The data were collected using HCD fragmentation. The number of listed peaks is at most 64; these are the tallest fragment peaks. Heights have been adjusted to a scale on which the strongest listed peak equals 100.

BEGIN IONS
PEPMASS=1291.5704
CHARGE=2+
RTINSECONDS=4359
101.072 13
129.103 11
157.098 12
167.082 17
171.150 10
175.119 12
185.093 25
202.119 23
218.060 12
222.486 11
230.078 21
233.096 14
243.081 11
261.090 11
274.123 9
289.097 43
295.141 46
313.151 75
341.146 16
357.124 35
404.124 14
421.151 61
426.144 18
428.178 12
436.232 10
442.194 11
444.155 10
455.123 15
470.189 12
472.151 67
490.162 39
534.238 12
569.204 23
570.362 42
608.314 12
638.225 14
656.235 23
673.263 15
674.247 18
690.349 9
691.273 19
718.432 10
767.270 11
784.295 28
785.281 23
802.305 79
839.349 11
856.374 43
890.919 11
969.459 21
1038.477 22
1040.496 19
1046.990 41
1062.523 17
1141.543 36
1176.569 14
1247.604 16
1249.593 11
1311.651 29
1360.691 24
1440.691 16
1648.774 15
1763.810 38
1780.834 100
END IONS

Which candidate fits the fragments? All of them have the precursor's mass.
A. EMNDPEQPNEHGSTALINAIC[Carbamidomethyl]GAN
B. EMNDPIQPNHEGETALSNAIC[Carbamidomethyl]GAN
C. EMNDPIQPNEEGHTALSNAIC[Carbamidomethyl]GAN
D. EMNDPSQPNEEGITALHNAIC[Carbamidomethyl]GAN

D; EMNDPSQPNEEGITALHNAIC[Carbamidomethyl]GAN. Matched b and y ions by option: 5 for A, 5 for B, 5 for C and 15 for D.

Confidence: very strong
Interpreted peaks:
421.151 → y4
534.238 → y5
856.374 → y8
969.459 → y9
1040.496 → y10
1141.543 → y11
1311.651 → y13
1440.691 → y14
1780.834 → y17
890.919 → y17^2
1046.990 → y20^2
261.090 → b2
490.162 → b4
674.247 → b6
802.305 → b7
404.124 → y4-17
839.349 → y8-17
1763.810 → y17-17
1038.477 → y20-17^2
243.081 → b2-18
357.124 → b3-18
472.151 → b4-18
569.204 → b5-18
656.235 → b6-18
784.295 → b7-18
785.281 → b7-17
233.096 → a2
157.098 → int PS-28
167.082 → int PS-18
185.093 → int PS
218.060 → int C[Carbamidomethyl]G
230.078 → int ND
274.123 → int IC[Carbamidomethyl]
289.097 → int C[Carbamidomethyl]GA
295.141 → int PSQ-18
313.151 → int PSQ
341.146 → int PNE
428.178 → int DPSQ
436.232 → int ALHN
470.189 → int PNEE
101.072 → imm Q